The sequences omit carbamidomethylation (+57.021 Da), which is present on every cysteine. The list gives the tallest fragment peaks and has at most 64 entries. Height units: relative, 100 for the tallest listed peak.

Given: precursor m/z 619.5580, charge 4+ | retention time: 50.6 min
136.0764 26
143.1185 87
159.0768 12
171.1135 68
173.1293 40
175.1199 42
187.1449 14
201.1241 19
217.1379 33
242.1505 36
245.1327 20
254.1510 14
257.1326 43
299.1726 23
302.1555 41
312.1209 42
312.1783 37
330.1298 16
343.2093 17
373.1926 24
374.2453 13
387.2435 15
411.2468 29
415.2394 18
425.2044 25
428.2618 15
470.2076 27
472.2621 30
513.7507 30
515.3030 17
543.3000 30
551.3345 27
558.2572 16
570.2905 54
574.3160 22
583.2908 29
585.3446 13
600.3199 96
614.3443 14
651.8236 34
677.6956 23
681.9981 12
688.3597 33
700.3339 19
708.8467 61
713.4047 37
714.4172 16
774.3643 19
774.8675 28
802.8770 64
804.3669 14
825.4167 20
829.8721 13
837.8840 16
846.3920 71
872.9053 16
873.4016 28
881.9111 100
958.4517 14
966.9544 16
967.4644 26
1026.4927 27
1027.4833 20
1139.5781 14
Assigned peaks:
- 175.1199: y1+ +R
- 312.1783: y2+ +H
- 411.2468: y3+ +V
- 574.3160: y4+ +Y
- 688.3597: y5+ +N
- 825.4167: y6+ +H
- 1026.4927: y8+ +SN
- 513.7507: y8++
- 1139.5781: y9+ +L
- 570.2905: y9++
- 651.8236: y10++ +Y
- 708.8467: y11++ +N
- 774.3643: y12++ +M
- 802.8770: y13++ +G
- 846.3920: y14++ +S
- 881.9111: y15++ +A
- 966.9544: y17++ +GI
- 171.1135: b2+ +VA
- 302.1555: b3+ +M
- 415.2394: b4+ +L
- 543.3000: b5+ +Q
- 600.3199: b6+ +G
- 713.4047: b7+ +I
- 700.3339: y11-NH3++
- 837.8840: y14-NH3++
- 872.9053: y15-H2O++
- 873.4016: y15-NH3++
- 958.4517: y17-NH3++
- 583.2908: b6-NH3+
- 143.1185: a2+
- 387.2435: a4+
- 515.3030: a5+
- 159.0768: int. AS
- 173.1293: int. LS-CO
- 201.1241: int. LS
- 217.1379: int. ML-CO
- 242.1505: int. LQ
- 245.1327: int. ML
- 299.1726: int. LQG
- 373.1926: int. MLQ
- 136.0764: immonium Y
- 774.8675: y12++ M+1
- 967.4644: y17++ M+1
Ranked matches:
1. VAMLQGIASGMNYLSNHNYVHR | 99%
Elemental formula: C107H167N33O31S2 | Theoretical neutral mass: 2474.1947 Da | Protein: Ephrin type-A receptor 1 (EPHA1, P21709)

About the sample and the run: The sample is from Homo sapiens. Note that fragmentation was by HCD.